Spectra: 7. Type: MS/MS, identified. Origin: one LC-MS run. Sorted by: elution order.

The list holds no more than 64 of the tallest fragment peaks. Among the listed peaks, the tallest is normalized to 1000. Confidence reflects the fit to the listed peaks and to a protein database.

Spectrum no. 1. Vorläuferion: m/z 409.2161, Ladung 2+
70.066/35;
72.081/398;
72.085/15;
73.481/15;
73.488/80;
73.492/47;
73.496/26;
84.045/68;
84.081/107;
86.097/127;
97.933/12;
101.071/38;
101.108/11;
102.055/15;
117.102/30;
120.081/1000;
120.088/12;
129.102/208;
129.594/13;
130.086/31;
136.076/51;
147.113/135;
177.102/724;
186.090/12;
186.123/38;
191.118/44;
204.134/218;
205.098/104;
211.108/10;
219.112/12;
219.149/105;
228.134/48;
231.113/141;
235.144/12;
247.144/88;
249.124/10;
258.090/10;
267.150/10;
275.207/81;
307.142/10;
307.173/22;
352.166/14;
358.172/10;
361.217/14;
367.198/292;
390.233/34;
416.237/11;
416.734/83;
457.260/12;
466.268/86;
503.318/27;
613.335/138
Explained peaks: 72.081 imm(V) | 84.081 imm(K-NH3) | 101.108 imm(K) | 120.081 imm(F) | 129.102 y1-H2O | 130.086 y1-NH3 | 136.076 imm(Y) | 147.113 y1 | 177.102 a2 | 186.123 y2-H2O | 204.134 y2 | 205.098 b2 | 219.149 internal FV-CO | 247.144 internal FV | 307.173 y5 2+ | 352.166 b3 | 367.198 y3 | 466.268 y4 | 613.335 y5
Proposed peptide: GFFVYGK (0.98)
Bonds covered: 5 of 6 | From protein: Enoyl-CoA hydratase (NEMVEDRAFT_v1g195800, A7T5A3) | Neutral mass: 816.418 Da | Order not shown by the fragments: G1-F2

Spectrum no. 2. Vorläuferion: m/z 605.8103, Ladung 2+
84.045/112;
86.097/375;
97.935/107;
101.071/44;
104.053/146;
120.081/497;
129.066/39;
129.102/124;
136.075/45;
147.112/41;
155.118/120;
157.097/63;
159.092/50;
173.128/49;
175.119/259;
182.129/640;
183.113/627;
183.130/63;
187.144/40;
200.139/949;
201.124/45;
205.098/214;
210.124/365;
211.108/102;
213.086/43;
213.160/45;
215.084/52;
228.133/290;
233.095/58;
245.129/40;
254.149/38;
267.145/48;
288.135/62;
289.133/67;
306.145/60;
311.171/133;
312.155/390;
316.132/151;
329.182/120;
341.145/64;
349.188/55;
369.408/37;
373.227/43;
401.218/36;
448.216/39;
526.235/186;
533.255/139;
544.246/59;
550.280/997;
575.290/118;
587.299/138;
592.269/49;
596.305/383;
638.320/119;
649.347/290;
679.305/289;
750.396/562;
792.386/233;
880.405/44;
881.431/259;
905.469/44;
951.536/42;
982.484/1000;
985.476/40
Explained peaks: 86.097 imm(L/I) | 120.081 imm(F) | 129.102 y1-H2O | 147.112 y1 | 159.092 imm(W) | 205.098 b2 | 288.135 b3-H2O | 306.145 b3 | 401.218 b4-H2O | 448.216 y3 | 592.269 y5 | 679.305 y6 | 792.386 y7 | 905.469 y8
Proposed peptide: FGTLLSGSWDK (0.95)
Bonds covered: 7 of 10 | From protein: Phospholipase A-2-activating protein (NEMVEDRAFT_v1g170954, A7SIH5) | Neutral mass: 1209.606 Da | Order not shown by the fragments: F1-G2, G7-S8, W9-D10
Likely also present: QVTMTVPFMR (2+), giving 175.119 y1 | 228.133 b2 | 329.182 b3 | 550.280 y4 | 649.347 y5 | 750.396 y6 | 881.431 y7 | 982.484 y8

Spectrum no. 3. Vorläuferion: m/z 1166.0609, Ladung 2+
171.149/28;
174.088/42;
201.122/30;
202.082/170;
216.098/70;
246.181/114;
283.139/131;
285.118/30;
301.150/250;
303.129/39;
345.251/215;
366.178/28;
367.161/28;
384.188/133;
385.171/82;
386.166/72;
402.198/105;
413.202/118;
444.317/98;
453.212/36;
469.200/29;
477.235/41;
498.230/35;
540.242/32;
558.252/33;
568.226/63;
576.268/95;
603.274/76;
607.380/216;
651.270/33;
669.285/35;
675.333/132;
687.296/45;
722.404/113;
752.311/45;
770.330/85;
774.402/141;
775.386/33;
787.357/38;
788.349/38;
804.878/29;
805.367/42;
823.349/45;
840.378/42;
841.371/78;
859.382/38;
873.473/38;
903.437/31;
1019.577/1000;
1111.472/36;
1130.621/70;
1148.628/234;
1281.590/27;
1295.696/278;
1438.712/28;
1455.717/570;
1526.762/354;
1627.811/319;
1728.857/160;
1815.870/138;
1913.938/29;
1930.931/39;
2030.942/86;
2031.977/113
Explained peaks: 174.088 a2 | 201.122 internal VT | 202.082 b2 | 216.098 internal TN | 246.181 y2 | 283.139 b3-H2O | 285.118 internal TNS-H2O | 301.150 b3 | 303.129 internal TNS | 345.251 y3 | 384.188 b4-H2O | 385.171 b4-NH3 | 402.198 b4 | 413.202 internal PSLD | 444.317 y4 | 477.235 internal DYVV | 498.230 b5-H2O | 576.268 internal PSLDY | 603.274 b6 | 607.380 y5 | 675.333 internal PSLDYV | 687.296 b7-NH3 | 722.404 y6 | 787.357 b8-H2O | 788.349 b8-NH3 | 805.367 b8 | 859.382 b9-NH3 | 1019.577 y9 | 1130.621 y10-H2O | 1148.628 y10 | 1295.696 y11 | 1438.712 y12-NH3 | 1455.717 y12 | 1526.762 y13 | 1627.811 y14 | 1728.857 y15 | 1815.870 y16 | 2030.942 y18
Proposed peptide: NSVTNSTTAC[Carbamidomethyl]FEPSLDYVVVK (0.99)
Bonds covered: 16 of 20 | From protein: Multifunctional protein CAD (NEMVEDRAFT_v1g189113, A7SF31) | Neutral mass: 2330.107 Da | Order not shown by the fragments: N1-S2, P13-L15, V20-K21

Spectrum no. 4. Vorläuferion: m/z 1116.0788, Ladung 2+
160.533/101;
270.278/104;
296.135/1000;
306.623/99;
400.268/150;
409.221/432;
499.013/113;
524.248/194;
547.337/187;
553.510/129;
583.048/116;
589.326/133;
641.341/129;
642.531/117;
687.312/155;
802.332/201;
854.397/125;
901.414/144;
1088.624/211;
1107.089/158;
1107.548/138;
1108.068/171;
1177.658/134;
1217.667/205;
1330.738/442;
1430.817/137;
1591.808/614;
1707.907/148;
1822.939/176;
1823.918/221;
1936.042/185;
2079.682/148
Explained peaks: 296.135 b3 | 400.268 y3 | 409.221 b4 | 524.248 b5 | 547.337 y4 | 687.312 b6 | 802.332 b7 | 901.414 b8 | 1088.624 y9 | 1217.667 y10 | 1707.907 y14 | 1822.939 y15
Proposed peptide: TGHIDYDVLEQTAQLFRPK (0.99)
Bonds covered: 10 of 18 | From protein: glycine hydroxymethyltransferase (NEMVEDRAFT_v1g184037, A7S060) | Neutral mass: 2230.143 Da | Order not shown by the fragments: T1-H3, Q11-L15, R17-K19

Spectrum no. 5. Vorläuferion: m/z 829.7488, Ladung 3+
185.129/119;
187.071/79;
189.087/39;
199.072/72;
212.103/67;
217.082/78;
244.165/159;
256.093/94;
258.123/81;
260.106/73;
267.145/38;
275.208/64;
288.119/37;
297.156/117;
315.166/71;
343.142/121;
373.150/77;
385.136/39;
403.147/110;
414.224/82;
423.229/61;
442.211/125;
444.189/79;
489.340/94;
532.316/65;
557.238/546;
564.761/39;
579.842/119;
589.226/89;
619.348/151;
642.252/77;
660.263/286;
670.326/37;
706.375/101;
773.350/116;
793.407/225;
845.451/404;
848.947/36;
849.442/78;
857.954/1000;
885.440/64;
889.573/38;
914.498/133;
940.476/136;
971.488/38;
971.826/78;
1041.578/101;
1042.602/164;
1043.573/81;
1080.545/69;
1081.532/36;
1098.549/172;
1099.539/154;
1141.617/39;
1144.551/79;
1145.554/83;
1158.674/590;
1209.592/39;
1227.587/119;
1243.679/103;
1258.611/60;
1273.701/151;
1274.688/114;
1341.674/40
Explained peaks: 185.129 internal AI | 187.071 internal GE | 189.087 a2 | 199.072 b2-H2O | 212.103 internal PGG | 217.082 b2 | 256.093 b3-H2O | 258.123 internal WA | 275.208 y2 | 288.119 internal TGE | 343.142 internal PGGM | 373.150 internal GEW | 385.136 b4-H2O | 403.147 b4 | 442.211 internal PGGMV | 444.189 internal GEWA | 489.340 y4 | 557.238 internal PGGMVD | 579.842 y11 2+ | 589.226 b5 | 642.252 b6-H2O | 660.263 b6 | 773.350 b7 | 848.947 y17-H2O 2+ | 849.442 y17-NH3 2+ | 857.954 y17 2+ | 889.573 y8 | 914.498 y18 2+ | 1158.674 y11 | 1273.701 y12
Proposed peptide: DTGEWAIPGGMVDPGDTVSITLKK (0.90)
Bonds covered: 10 of 23 | From protein: Nudix hydrolase domain-containing protein (NEMVEDRAFT_v1g136849, A7SXK7) | Neutral mass: 2486.225 Da | Order not shown by the fragments: D1-T2, G3-E4, P8-V12, P14-D16, T17-I20, T21-L22

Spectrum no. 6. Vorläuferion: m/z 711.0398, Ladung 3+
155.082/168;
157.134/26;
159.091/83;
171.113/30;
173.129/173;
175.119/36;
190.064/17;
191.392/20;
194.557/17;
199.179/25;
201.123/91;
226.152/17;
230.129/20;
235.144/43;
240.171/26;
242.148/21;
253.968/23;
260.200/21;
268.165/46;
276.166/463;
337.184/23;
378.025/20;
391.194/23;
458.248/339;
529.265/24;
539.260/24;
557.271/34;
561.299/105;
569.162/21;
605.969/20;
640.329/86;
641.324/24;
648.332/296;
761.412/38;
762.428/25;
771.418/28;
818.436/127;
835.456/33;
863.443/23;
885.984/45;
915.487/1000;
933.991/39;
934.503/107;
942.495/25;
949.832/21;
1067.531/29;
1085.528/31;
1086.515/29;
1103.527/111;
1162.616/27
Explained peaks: 155.082 internal PG | 159.091 imm(W) | 171.113 internal GI | 173.129 a2 | 175.119 y1 | 201.123 b2 | 268.165 internal GIP | 276.166 y2 | 391.194 y3 | 458.248 y9 2+ | 557.271 b5-H2O | 561.299 y5 | 648.332 y6 | 761.412 y7 | 818.436 y8 | 863.443 y16-NH3 2+ | 915.487 y9 | 1085.528 b10-H2O | 1086.515 b10-NH3 | 1103.527 b10
Proposed peptide: SLSTWLTEQGIPGISGIDTR (0.99)
Bonds covered: 10 of 19 | Neutral mass: 2130.098 Da | Order not shown by the fragments: S1-L2, S3-G10, G16-I17

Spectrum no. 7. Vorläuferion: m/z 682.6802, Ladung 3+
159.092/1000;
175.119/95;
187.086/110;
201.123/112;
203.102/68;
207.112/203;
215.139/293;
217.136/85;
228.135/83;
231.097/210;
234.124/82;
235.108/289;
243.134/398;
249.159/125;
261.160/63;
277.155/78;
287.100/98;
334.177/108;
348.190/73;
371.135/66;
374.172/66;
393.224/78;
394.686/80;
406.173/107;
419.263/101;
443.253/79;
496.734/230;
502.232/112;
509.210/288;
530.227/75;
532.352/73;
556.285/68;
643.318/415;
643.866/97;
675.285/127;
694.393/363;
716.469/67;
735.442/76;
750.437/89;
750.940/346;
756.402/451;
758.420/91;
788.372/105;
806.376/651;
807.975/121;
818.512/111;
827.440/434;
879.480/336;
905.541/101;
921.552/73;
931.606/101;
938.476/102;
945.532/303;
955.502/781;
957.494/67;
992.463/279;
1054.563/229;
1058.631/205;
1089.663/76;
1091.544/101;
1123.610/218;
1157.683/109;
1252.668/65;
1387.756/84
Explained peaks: 159.092 imm(W) | 175.119 y1 | 201.123 internal SL | 228.135 internal VQ | 393.224 y3 | 394.686 b8-H2O 2+ | 496.734 b9 2+ | 509.210 b5 | 556.285 y4 | 643.318 y5 | 675.285 b7-H2O | 756.402 y6 | 788.372 b8-H2O | 806.376 b8 | 827.440 y7 | 938.476 y8-NH3 | 955.502 y8 | 992.463 b9 | 1054.563 y9
Proposed peptide: HGAQDPSLWVQALSYFAR (0.99)
Bonds covered: 10 of 17 | From protein: RING-type domain-containing protein (NEMVEDRAFT_v1g208260, A7S847) | Neutral mass: 2045.019 Da | Order not shown by the fragments: H1-D5, P6-L8, F16-A17
Likely also present: GDNFLITEVLNDALLGSKK (3+), giving 287.100 b3 | 419.263 y4 | 716.469 y7 | 945.532 y9 | 1157.683 y11

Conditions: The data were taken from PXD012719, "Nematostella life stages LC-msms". The sample was prepared from Nematostella vectensis. The protease here was trypsin. The peptide ions were fragmented by HCD; the mass spectrometer was Q Exactive.